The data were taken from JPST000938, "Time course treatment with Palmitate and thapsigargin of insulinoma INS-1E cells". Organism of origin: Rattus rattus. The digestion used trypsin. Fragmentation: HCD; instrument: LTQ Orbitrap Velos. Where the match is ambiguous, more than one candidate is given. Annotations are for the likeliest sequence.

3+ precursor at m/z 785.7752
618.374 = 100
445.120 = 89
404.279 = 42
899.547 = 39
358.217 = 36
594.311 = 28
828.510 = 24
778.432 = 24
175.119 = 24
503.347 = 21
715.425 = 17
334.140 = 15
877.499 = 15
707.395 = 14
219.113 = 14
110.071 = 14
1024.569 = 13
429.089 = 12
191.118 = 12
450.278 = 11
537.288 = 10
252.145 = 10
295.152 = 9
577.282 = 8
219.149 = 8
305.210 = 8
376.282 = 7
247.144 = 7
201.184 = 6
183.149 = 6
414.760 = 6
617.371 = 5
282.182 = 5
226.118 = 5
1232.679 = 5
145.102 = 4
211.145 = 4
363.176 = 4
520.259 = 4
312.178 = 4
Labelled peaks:
* 175.119 = y(1) +R
* 312.178 = y(2) +H
* 537.288 = y(4) +PQ
* 594.311 = y(5) +G
* 707.395 = y(6) +L
* 778.432 = y(7) +A
* 877.499 = y(8) +V
* 1024.569 = y(9) +F
* 404.279 = b(1) +[iTRAQ8plex]-V
* 503.347 = b(2) +V
* 618.374 = b(3) +D
* 715.425 = b(4) +P
* 828.510 = b(5) +L
* 899.547 = b(6) +A
* 1232.679 = b(9) +FAD
* 295.152 = y(2)-17
* 520.259 = y(4)-17
* 577.282 = y(5)-17
* 376.282 = a(1)
* 183.149 = int PL-28
* 191.118 = int AF-28
* 211.145 = int PL
* 219.113 = int AF
* 219.149 = int VF-28
* 226.118 = int PQ
* 247.144 = int VF
* 282.182 = int PLA
* 334.140 = int FAD
* 363.176 = int PQH
* 110.071 = immonium H
* 305.210 = tag ion
Ranked matches: {"[iTRAQ8plex]-VVDPLAFADVFVALGPQHR": "confident, 99%"}
Chemical formula: C103[13C]7H171N28[15N]O28 | Calculated mass: 2354.3054 Da | Error: -0.7 ppm | Bond coverage: 15 of 18 | Observed mass: 2354.304 Da | Order taken from the database: F7-D9, P16-Q17